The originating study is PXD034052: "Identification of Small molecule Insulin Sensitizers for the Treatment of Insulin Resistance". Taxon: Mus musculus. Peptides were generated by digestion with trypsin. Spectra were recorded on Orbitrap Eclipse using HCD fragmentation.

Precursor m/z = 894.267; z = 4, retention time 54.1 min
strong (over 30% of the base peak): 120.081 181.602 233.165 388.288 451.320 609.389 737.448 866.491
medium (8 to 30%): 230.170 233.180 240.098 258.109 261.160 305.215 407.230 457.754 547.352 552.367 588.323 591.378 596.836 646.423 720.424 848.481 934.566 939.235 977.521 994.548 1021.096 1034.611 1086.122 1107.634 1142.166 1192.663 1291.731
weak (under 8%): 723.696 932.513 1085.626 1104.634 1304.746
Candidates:
1. FLEQQNK(tmtpro)VLETK(tmtpro)WTLLQEQGTK(tmtpro), probability 99%
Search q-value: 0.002; Protein match: Keratin, type II cytoskeletal 6A (KRT6A, P02538); Residues: 183-204
Assigned peaks: 609.389: y3, 451.320: y1, 233.165: a2, 866.491: y5, 120.081: Imm-F, 737.448: y4, 305.215: tag ion, 552.367: y2, 994.548: y6, 720.424: y4-NH3, 261.160: b2, 240.098: EQ-H2O internal, 977.521: y6-NH3, 1107.634: y7, 588.323: b7-NH3++, 1142.166: y14++, 1192.663: b7, 848.481: y5-H2O, 591.378: y3-H2O, 547.352: NK(tmtpro) internal, 1086.122: y13++ 13C, 258.109: EQ internal, 596.836: b7++, 1291.731: b8, 646.423: NK(tmtpro)V internal, 1021.096: y12++, 1085.626: y13++, 1304.746: y9-NH3